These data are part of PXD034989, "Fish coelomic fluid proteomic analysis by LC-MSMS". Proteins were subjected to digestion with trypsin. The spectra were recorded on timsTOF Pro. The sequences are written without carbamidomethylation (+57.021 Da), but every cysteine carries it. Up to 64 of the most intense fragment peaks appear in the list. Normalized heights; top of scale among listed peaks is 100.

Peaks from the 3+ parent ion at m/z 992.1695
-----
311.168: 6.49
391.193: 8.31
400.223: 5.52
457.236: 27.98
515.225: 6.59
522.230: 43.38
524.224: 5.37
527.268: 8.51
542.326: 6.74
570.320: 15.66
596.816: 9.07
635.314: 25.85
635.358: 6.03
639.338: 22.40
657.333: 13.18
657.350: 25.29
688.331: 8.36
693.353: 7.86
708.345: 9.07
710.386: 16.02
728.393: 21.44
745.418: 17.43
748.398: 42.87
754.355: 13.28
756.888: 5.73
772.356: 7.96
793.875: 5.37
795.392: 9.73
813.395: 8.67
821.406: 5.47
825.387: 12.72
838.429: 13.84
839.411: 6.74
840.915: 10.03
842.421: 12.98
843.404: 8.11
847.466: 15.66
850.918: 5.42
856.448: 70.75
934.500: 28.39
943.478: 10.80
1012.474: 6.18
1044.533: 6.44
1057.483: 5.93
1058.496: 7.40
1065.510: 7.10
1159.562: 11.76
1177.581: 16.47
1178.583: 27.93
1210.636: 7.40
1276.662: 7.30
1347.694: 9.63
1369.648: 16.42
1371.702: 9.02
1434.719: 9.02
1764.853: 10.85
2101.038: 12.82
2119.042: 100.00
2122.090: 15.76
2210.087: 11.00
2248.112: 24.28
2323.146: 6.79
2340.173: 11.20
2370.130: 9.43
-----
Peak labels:
391.193 → y3 +ESR
522.230 → y4 +M
635.314 → y5 +I
748.398 → y6 +L
847.466 → y7 +V
934.500 → y8 +S
1177.581 → y10 +DQ
1347.694 → y12 +AV
1434.719 → y13 +S
1764.853 → y16 +CGL
2119.042 → y20
1159.562 → y22^2 +AQ
457.236 → b4
570.320 → b5 +L
657.350 → b6 +S
728.393 → b7 +A
856.448 → b8 +Q
1210.636 → b12
2340.173 → b23
2101.038 → y20-18
311.168 → b3-18
639.338 → b6-18
710.386 → b7-18
838.429 → b8-18
2323.146 → b23-17
542.326 → a5
515.225 → int. PGSLC
Call: NTLQLSAQPGSLCGLSAVDQSVLIMESR
P(correct): 99%
Mass error: -1.1 ppm | Bond coverage: 15 of 27 | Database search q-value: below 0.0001 | From protein: Alpha-2-macroglobulin-like isoform X1 (LOC113058412, A0A6P6LBY7) | Residues: 587-614 | Precursor neutral mass: 2973.487 Da